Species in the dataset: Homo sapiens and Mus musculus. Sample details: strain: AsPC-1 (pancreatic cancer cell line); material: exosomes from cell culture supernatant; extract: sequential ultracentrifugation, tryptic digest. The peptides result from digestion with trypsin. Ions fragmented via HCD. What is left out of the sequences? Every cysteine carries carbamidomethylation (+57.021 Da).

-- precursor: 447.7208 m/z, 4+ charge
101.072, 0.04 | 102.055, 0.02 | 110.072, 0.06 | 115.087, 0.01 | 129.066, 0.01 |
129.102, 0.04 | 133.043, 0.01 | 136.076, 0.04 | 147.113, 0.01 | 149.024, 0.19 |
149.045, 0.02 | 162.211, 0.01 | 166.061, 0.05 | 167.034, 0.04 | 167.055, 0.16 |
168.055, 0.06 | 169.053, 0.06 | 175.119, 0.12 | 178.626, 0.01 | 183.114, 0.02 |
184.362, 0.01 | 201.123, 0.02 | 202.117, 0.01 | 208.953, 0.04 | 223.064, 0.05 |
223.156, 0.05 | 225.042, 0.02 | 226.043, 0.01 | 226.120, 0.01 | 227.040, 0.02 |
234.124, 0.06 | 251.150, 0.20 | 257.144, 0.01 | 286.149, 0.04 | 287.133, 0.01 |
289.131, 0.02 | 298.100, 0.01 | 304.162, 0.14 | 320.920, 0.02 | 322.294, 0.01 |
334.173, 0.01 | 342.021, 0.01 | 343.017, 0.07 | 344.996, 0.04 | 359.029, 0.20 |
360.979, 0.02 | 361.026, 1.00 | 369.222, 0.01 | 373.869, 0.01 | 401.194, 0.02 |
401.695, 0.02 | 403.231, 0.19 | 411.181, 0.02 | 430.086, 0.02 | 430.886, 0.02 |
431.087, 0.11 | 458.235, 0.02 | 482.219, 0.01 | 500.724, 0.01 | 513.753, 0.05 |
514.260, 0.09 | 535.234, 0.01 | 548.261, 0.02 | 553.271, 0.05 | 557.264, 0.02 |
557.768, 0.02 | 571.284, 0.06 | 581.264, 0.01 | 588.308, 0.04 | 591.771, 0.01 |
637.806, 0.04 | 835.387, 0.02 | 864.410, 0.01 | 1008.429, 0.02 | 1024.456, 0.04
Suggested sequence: LHCAYRPQSSGQVER, 99%
Monoisotopic mass: 1786.8533 Da; Error: +0.4 ppm; Backbone bonds with an ion: 10 of 14; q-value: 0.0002; Measured neutral mass: 1786.854 Da; Order not fixed by the main ion series: L1-H2, Y5-R6, P7-Q8, G11-Q12
Ion assignments:
251.150 b2
403.231 y3
304.162 y2
175.119 y1
514.260 y4-NH3
110.072 immonium H
571.284 y5-NH3
223.156 a2
513.753 b8++
588.308 y5
101.072 immonium Q
286.149 y2-H2O
136.076 immonium Y
548.261 b9-H2O++
411.181 b3
557.768 b9++ iso1
102.055 immonium E
557.264 b9++
401.194 b6++
591.771 b10-H2O++
133.043 immonium C(cam)
482.219 b4
257.144 y4-H2O++
287.133 y2-NH3
202.117 y3++